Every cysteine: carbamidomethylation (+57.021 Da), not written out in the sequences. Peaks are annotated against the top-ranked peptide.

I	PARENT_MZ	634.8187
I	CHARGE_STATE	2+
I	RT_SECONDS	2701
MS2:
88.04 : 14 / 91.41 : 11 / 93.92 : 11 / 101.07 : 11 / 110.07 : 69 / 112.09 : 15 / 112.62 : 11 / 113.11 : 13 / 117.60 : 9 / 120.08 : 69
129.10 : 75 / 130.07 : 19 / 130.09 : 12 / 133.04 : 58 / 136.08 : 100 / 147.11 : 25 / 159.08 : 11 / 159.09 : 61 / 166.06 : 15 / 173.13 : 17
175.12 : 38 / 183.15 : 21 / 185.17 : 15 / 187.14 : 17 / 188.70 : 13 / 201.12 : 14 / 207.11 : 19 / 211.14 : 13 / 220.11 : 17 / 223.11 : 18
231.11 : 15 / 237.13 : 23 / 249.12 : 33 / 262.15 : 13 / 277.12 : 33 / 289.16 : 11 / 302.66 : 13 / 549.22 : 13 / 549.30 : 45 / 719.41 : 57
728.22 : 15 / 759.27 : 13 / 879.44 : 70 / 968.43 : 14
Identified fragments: 175.12 [y1+], 262.15 [y2+], 549.30 [y5+], 719.41 [y7+], 879.44 [y8+], 277.12 [b2+], 249.12 [a2+], 112.09 [imm. R-NH3], 120.08 [imm. F], 133.04 [imm. C(cam)]
Putative peptide: EFICGLSVTSR (confidence 0.99)
Modifications: only the fixed ones; Formula: C54H89N15O18S; Explained intensity: 37%; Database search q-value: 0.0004; Measured neutral mass: 1267.623 Da; Residues the ladder does not order: E1-F2, G5-L6, S7-T9

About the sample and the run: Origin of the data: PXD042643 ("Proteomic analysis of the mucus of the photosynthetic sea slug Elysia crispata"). Taxon: Elysia crispata. Sample details: material: mucus; time: adult. Cleaved with trypsin. Acquired on Q Exactive with HCD.